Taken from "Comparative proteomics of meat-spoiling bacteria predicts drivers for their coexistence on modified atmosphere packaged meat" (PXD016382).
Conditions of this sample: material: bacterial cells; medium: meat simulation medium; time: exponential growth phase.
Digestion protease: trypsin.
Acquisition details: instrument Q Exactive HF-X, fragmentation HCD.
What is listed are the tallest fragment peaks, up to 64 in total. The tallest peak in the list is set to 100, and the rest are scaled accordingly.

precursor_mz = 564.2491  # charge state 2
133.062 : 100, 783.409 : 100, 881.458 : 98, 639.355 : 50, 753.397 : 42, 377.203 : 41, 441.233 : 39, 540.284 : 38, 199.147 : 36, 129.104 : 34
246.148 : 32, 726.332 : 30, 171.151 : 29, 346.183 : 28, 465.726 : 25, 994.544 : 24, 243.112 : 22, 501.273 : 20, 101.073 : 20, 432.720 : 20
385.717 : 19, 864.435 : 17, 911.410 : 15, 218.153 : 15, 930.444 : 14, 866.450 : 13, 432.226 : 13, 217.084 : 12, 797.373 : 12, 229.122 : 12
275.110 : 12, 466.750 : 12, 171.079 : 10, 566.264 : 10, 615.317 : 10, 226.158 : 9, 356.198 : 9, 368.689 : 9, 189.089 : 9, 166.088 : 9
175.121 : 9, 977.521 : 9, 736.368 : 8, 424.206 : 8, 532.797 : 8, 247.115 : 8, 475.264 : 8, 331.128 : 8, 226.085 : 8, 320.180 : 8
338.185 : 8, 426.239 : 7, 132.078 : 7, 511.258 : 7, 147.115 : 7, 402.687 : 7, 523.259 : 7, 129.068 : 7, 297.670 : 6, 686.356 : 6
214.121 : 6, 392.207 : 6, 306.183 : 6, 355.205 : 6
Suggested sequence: TDNAYMQER
Reliability: fair
Peak identities:
133.062 : 100 [none], 783.409 : 100 [none], 881.458 : 98 [none], 639.355 : 50 [none], 753.397 : 42 [none], 377.203 : 41 [none], 441.233 : 39 [none], 540.284 : 38 [none], 199.147 : 36 [none], 129.104 : 34 [none]
246.148 : 32 [none], 726.332 : 30 [y(5)], 171.151 : 29 [none], 346.183 : 28 [none], 465.726 : 25 [none], 994.544 : 24 [none], 243.112 : 22 [none], 501.273 : 20 [none], 101.073 : 20 [imm(Q)], 432.720 : 20 [none]
385.717 : 19 [none], 864.435 : 17 [none], 911.410 : 15 [y(7)], 218.153 : 15 [none], 930.444 : 14 [none], 866.450 : 13 [none], 432.226 : 13 [y(3)], 217.084 : 12 [b(2)], 797.373 : 12 [y(6)], 229.122 : 12 [none]
275.110 : 12 [none], 466.750 : 12 [none], 171.079 : 10 [none], 566.264 : 10 [none], 615.317 : 10 [none], 226.158 : 9 [none], 356.198 : 9 [none], 368.689 : 9 [none], 189.089 : 9 [a(2)], 166.088 : 9 [none]
175.121 : 9 [y(1)], 977.521 : 9 [none], 736.368 : 8 [none], 424.206 : 8 [none], 532.797 : 8 [none], 247.115 : 8 [none], 475.264 : 8 [none], 331.128 : 8 [b(3)], 226.085 : 8 [none], 320.180 : 8 [none]
338.185 : 8 [none], 426.239 : 7 [none], 132.078 : 7 [none], 511.258 : 7 [none], 147.115 : 7 [none], 402.687 : 7 [none], 523.259 : 7 [none], 129.068 : 7 [none], 297.670 : 6 [none], 686.356 : 6 [none]
214.121 : 6 [none], 392.207 : 6 [none], 306.183 : 6 [none], 355.205 : 6 [none]